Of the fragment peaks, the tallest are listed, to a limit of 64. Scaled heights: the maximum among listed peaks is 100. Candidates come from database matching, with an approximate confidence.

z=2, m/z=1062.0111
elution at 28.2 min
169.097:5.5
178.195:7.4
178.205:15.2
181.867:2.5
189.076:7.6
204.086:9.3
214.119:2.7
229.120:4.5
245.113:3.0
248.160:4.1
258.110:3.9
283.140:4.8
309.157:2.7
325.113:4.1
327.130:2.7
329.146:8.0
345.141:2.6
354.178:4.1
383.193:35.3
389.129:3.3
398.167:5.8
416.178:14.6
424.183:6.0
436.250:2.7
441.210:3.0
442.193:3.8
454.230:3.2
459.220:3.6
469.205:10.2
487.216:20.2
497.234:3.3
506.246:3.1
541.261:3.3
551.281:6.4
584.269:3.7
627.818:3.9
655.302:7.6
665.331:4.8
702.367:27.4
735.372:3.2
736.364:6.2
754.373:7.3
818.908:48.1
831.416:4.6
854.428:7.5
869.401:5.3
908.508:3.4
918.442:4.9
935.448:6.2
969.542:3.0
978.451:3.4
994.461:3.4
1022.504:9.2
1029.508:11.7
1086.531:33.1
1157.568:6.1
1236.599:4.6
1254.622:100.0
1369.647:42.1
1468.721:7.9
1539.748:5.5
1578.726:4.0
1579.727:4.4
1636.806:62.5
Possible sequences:
* AAADSAPAVDPAPASEPVEETK, very strong
Formula: C90H143N23O36
Monoisotopic mass: 2122.0066 Da
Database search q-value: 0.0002
Source protein: H15 domain-containing protein (LOC112282747, A9SF83)
Position in protein: 2-23
Organism: Physcomitrium patens
Observed mass: 2122.008 Da
Ion assignments:
- y2, 248.160
- y4, 506.246
- y6, 702.367
- y7, 831.416
- y8, 918.442
- y10, 1086.531
- y11, 1157.568
- y12, 1254.622
- y12++, 627.818
- y13, 1369.647
- y14, 1468.721
- y15, 1539.748
- y16, 1636.806
- y16++, 818.908
- y17++, 854.428
- b3, 214.119
- b4, 329.146
- b5, 416.178
- b6, 487.216
- b7, 584.269
- b8, 655.302
- b9, 754.373
- b10, 869.401
- b5-H2O, 398.167
- b6-H2O, 469.205
- b9-H2O, 736.364
- a6, 459.220
- internal AP, 169.097
- internal VE, 229.120
- internal AAD, 258.110
- internal AADS, 345.141
- internal PAVD, 383.193
- internal PAVDPA, 551.281

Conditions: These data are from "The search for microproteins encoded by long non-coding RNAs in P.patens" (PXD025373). The sample originates from Physcomitrium patens. Sample conditions: material: gametophore; extract: endogenous peptides. Protease: none. How were the spectra acquired? On Q Exactive HF, using HCD.